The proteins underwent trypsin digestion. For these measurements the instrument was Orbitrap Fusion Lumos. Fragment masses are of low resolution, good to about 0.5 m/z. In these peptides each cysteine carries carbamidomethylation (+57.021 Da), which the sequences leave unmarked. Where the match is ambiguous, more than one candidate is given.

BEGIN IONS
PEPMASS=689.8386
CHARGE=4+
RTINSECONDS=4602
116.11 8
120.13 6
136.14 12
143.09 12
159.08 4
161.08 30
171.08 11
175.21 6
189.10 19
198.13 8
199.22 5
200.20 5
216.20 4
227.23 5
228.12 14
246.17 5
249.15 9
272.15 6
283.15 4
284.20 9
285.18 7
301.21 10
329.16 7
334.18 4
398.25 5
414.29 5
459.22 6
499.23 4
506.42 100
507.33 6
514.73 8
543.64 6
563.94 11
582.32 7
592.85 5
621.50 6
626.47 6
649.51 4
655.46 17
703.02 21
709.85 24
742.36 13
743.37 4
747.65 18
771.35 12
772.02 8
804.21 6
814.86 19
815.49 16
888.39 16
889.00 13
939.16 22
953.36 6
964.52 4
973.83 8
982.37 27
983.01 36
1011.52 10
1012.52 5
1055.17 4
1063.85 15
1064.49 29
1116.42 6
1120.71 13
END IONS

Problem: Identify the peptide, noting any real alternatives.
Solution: TSGTGLLYSTFSHYDDIRPGEVGQR
How sure: 0.99

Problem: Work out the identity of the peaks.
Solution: 175.21 y1+; 459.22 y4+; 742.36 y7+; 1011.52 y9+; 506.42 y9++; 563.94 y10++; 621.50 y11++; 703.02 y12++; 771.35 y13++; 514.73 y13+++; 814.86 y14++; 888.39 y15++; 939.16 y16++; 626.47 y16+++; 982.37 y17++; 655.46 y17+++; 1064.49 y18++; 709.85 y18+++; 1120.71 y19++; 747.65 y19+++; 804.21 y21+++; 189.10 b2+; 246.17 b3+; 171.08 b2-H2O+; 228.12 b3-H2O+; 329.16 b4-H2O+; 499.23 b6-H2O+; 161.08 a2+; 120.13 immonium F; 136.14 immonium Y; 743.37 y7+ M+1; 1012.52 y9+ M+1

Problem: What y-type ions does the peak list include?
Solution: y1, y4, y7, y9, y10, y11, y12, y13, y14, y15, y16, y17, y18, y19 and y21.